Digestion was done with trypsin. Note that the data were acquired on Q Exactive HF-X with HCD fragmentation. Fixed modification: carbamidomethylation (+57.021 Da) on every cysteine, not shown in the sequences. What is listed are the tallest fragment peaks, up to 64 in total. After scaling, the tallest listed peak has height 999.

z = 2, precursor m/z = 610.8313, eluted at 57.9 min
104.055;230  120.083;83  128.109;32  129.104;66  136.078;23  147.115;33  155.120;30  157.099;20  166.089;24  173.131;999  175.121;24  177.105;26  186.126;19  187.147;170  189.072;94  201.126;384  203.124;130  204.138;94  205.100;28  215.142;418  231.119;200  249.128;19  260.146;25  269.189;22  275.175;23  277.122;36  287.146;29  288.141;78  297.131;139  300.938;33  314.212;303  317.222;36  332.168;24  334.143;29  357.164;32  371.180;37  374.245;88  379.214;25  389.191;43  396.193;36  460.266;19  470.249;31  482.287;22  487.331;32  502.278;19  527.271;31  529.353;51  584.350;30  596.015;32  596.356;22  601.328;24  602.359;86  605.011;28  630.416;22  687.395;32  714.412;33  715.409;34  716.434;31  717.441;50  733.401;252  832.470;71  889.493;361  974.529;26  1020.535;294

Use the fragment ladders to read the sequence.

Given a precursor m/z of 610.8313 and a charge of 2+, the neutral mass equals 1219.648 Da.

For the y series, read from the C-terminus and start from water plus a proton (19.018):
y1 147.115: +128.097 = K
y2 204.138: +57.023 = G
y3 317.222: +113.084 = L/I
y4 374.245: +57.023 = G
y5 487.331: +113.086 = L/I
y6 602.359: +115.028 = a mass that would fit D
y7 733.401: +131.042 = M
y8 832.470: +99.069 = V
y9 889.493: +57.023 = G
y10 1020.535: +131.042 = M
Taking the last y ion from MH+ leaves 200.12 = maybe L/I + S, or T + V; order not shown

From the N-terminus, the b series, with one proton (1.007) as its origin:
b2 201.126: +200.119 = maybe L/I + S, or T + V; order not shown
b3 332.168: +131.042 = M
b4 389.191: +57.023 = G

Reading, N- to C-terminus: <gap 200.119>MGVM<gap 115.028>LGLGK (unresolved stretches are given as masses). L stands for leucine or isoleucine, which have the same mass.

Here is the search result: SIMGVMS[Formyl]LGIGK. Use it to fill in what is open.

200.119 = SI (calculated 200.116)
115.028 = S[Formyl] (calculated 115.027)
Whole peptide: calculated 1219.630 Da, measured 1219.648.

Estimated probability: 90%
What each peak is:
173.131,a2
201.126,b2
889.493,y9
1020.535,y10
733.401,y7
104.055,immonium M
231.119,internal VM
203.124,internal VM-CO
189.072,internal MG
204.138,y2
374.245,y4
602.359,y6
288.141,internal MGV
832.470,y8
129.104,y1-H2O
389.191,b4
371.180,b4-H2O
317.222,y3
147.115,y1
487.331,y5
470.249,b5-H2O
584.350,y6-H2O
332.168,b3
157.099,internal GV
186.126,y2-H2O